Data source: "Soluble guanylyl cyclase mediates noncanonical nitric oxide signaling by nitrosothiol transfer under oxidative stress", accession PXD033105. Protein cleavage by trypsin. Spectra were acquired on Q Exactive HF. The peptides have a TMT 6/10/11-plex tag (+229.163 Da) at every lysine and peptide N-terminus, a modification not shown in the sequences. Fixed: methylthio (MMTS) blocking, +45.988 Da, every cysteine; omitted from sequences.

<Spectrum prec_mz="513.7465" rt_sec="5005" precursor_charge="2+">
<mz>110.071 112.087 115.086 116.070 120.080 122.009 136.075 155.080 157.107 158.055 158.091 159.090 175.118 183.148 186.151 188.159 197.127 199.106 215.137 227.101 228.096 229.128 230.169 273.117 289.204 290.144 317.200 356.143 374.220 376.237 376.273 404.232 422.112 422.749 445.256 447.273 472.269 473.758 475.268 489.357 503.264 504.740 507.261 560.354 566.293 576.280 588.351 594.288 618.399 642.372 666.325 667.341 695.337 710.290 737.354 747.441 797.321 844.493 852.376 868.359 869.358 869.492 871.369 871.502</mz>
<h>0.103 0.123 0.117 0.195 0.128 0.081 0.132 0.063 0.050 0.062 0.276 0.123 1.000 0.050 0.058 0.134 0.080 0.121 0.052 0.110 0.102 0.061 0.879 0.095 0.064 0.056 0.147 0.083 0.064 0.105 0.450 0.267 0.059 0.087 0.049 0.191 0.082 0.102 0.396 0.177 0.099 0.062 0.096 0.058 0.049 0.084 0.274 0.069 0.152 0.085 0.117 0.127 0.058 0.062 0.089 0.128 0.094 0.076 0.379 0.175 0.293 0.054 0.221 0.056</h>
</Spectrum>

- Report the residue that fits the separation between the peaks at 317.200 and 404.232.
  Delta = 87.032; match: serine (S) (residue mass 87.032).

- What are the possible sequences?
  {"SSALCDR": "very high, 99%"}

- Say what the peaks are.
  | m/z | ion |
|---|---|
| 112.087 | immonium R-NH3 |
| 157.107 | y1-H2O |
| 158.091 | y1-NH3 |
| 175.118 | y1 |
| 230.169 | intact tag |
| 273.117 | y2-NH3 |
| 289.204 | a1 |
| 290.144 | y2 |
| 317.200 | b1 |
| 376.237 | a2 |
| 404.232 | b2 |
| 422.112 | y3-NH3 |
| 447.273 | a3 |
| 475.268 | b3 |
| 504.740 | parent-H2O^2 |
| 560.354 | a4 |
| 588.351 | b4 |
| 710.290 | y6 |
| 737.354 | b5 |
| 852.376 | b6 |

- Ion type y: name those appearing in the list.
  y1, y2 and y6.

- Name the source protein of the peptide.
  Serine/threonine-protein phosphatase 2A 55 kDa regulatory subunit B delta isoform (Ppp2r2d, Q925E7, Mus musculus), residues 264 to 270 (other genes whose proteins hold it: 1).